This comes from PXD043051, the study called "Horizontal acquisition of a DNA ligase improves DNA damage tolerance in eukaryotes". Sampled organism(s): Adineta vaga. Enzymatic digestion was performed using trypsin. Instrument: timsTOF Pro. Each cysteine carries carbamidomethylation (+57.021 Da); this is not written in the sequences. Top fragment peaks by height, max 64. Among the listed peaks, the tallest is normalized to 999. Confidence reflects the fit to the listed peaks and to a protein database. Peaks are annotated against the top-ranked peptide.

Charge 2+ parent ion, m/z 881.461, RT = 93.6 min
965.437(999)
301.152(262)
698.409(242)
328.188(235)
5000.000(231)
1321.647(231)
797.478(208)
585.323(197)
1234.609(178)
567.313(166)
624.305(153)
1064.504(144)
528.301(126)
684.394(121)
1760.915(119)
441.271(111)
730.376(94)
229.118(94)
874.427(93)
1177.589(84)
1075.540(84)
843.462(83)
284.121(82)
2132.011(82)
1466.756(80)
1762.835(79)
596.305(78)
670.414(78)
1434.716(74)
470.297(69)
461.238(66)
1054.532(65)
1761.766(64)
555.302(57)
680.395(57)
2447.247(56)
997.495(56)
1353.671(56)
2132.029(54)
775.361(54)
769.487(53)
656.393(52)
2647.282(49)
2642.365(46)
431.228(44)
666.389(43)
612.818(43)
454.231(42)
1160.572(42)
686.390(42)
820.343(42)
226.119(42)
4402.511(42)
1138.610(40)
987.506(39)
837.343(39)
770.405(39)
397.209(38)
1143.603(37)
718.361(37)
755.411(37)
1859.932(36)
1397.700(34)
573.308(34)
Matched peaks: 965.437 (y8), 1064.504 (y9 +V), 1177.589 (y10 +L), 1234.609 (y11 +G), 1321.647 (y12 +S), 1434.716 (y13 +I), 229.118 (b2 +DL), 328.188 (b3 +V), 441.271 (b4 +I), 528.301 (b5 +S), 585.323 (b6 +G), 698.409 (b7 +L), 797.478 (b8 +V), 1160.572 (y10-NH3), 567.313 (b6-H2O), 680.395 (b7-H2O), 670.414 (a7), 769.487 (a8)
What it could be:
#1 DLVISGLVPADDFWSK - fairly high, 90%
Mods: none
Formula: C82H124N18O25
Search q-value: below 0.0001
Order not fixed by the main ion series: D1-L2, P9-K16